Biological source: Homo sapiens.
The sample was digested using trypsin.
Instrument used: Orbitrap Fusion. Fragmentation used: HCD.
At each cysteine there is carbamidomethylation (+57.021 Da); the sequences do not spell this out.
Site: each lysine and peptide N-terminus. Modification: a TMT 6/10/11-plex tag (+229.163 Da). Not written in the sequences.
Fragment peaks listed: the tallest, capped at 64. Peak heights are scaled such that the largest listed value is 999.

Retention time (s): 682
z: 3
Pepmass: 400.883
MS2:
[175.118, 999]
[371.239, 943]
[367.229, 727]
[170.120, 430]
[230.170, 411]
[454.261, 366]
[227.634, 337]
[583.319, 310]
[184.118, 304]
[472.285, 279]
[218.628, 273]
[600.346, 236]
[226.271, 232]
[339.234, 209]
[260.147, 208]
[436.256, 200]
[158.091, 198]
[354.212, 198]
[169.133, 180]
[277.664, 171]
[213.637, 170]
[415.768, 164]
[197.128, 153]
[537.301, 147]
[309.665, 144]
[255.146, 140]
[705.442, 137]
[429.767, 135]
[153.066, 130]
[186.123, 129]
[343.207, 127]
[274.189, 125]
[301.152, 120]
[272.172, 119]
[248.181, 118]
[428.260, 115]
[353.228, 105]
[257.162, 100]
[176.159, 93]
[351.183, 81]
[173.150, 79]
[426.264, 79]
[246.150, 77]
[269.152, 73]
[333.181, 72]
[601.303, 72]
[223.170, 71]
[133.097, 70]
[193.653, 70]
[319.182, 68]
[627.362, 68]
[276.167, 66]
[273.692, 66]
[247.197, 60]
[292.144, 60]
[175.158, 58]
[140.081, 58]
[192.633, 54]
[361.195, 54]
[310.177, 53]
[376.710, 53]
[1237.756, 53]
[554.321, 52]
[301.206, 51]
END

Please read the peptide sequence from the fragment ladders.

The precursor ion at m/z 400.883 carries charge 3+, so its neutral mass is 1199.627 Da.

We read the y series from the C-terminus, starting from water plus a proton (19.018):
y1 175.118: +156.100 = R
y2 274.189: +99.071 = V
y3 371.239: +97.050 = P
y4 472.285: +101.046 = T
y5 600.346: +128.061 = Q
Last y ion to whole peptide (MH+): 600.29 = a gap, left open

Series: b; read from: N-terminus; start: a proton (1.007):
b1 367.229: +366.222 = H with the terminal +229.16
b2 454.261: +87.032 = S

Between the cleavages of b 454.261 and y 600.346, by the precursor mass: 147.03 = M(+15.99)

The peptide matched here is HSM(ox)QTPVR; its mass is calculated as 1199.628 Da.

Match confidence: secure
Ion assignments: y1-17 at 158.091, int PV-28 at 169.133, y1 at 175.118, b1(2+) at 184.118, y3(2+) at 186.123, int PV at 197.128, b2-18(2+) at 218.628, b2(2+) at 227.634, intact tag at 230.170, y2-17 at 257.162, y2 at 274.189, b3-18(2+) at 292.144, b3(2+) at 301.152, a1 at 339.234, y3-18 at 353.228, y3-17 at 354.212, b1 at 367.229, y3 at 371.239, a2 at 426.264, b2 at 454.261, y4 at 472.285, b3-64 at 537.301, y5-17 at 583.319, y5 at 600.346